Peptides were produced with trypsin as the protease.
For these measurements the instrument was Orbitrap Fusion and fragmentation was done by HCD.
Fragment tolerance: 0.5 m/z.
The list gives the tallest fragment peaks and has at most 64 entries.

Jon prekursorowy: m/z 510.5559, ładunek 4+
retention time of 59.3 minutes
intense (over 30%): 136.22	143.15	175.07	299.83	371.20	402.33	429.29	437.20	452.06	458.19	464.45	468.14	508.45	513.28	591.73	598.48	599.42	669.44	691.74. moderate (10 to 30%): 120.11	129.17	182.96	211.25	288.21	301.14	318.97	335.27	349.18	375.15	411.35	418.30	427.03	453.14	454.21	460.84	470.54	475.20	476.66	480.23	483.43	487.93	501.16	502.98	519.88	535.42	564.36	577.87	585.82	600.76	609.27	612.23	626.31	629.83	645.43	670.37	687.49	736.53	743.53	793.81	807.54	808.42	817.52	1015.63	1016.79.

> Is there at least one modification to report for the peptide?
None.

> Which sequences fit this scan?
AVPLSKGEIQLSFAPVVKR (very strong)

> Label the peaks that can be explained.
- 175.07: y1
- 402.33: y3
- 501.16: y4
- 598.48: y5
- 299.83: y5²⁺
- 669.44: y6
- 335.27: y6²⁺
- 629.83: y11²⁺
- 591.73: y16³⁺
- 468.14: b5
- 612.23: b12²⁺
- 143.15: a2
- 120.11: imm F

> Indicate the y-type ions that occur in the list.
y1, y3, y4, y5, y6, y11 and y16.